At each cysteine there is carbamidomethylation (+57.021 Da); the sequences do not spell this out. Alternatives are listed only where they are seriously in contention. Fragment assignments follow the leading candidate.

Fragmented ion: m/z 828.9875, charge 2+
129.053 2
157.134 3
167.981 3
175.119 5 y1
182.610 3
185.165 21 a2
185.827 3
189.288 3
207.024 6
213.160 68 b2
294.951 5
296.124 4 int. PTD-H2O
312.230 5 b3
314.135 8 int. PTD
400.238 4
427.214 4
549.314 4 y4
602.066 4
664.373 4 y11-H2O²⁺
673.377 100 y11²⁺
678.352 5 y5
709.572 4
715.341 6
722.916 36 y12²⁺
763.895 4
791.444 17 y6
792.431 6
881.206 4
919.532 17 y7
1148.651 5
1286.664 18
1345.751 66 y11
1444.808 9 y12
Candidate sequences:
  VIVPTDIKIEFINR: 99%
Elemental formula: C77H129N19O21 | Theoretical neutral mass: 1655.9610 Da | Precursor error: -0.4 ppm | Share of listed intensity explained: 81% | Backbone bonds with an ion: 7 of 13 | Taxon: Homo sapiens | Measured neutral mass: 1655.960 Da | Order not shown by the fragments: V1-I2, P4-I7, F11-N13

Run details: This sample is of Homo sapiens origin. The digest was prepared with trypsin. Ions fragmented via HCD.